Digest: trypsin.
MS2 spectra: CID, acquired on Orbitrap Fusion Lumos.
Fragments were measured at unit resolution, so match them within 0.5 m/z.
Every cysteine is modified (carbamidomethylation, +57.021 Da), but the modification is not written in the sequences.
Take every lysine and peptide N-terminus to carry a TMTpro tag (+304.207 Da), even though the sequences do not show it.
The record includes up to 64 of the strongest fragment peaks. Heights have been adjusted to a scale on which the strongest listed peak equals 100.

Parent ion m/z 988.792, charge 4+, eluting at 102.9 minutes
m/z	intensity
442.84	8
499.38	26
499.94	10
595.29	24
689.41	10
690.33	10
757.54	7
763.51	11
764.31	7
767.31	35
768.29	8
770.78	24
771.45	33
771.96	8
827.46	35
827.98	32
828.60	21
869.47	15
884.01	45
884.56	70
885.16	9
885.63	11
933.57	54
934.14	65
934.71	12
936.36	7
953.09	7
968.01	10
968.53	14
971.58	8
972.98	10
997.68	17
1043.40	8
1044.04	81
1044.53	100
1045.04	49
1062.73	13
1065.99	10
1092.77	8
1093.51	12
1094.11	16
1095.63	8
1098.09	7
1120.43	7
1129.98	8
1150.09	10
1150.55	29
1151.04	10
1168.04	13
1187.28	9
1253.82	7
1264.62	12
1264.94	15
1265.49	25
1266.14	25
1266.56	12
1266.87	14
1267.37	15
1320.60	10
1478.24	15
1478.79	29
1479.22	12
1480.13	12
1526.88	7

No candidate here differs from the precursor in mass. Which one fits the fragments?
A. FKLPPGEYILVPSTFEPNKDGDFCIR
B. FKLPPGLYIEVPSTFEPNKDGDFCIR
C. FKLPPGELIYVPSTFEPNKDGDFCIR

FKLPPGEYILVPSTFEPNKDGDFCIR, listed as A.

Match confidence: 0.99
Annotated peaks: b2 2+ (442.84); b3 2+ (499.38); y4 (595.29); b7 2+ (689.41); y10 2+ (763.51); y6 (767.31); y6 13C (768.29); b8 2+ (771.45); b9 2+ (827.46); b10 2+ (884.01); b2 (884.56); b11 2+ (933.57); b3 (997.68); y15 2+ (1044.04); b20 3+ (1062.73); y16 2+ (1093.51); y17 2+ (1150.55); b17-H2O 2+ (1253.82); y23 2+ (1478.24); b19-H2O 2+ (1526.88)